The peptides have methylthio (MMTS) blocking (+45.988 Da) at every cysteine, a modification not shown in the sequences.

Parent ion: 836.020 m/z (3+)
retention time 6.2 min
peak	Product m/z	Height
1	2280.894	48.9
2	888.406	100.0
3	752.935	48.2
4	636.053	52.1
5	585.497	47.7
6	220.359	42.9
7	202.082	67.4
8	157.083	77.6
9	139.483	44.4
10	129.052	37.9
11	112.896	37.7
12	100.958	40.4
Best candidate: NSEESQEEKQNDEAPESQNEGK
Estimated probability: 60%
Fragment annotation:
mz,ion
888.406,y_8
202.082,b_2

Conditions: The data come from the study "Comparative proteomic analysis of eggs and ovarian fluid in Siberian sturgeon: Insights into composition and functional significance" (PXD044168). organism=Acipenser baerii. Enzyme: trypsin. Recorded on Orbitrap Exploris 480.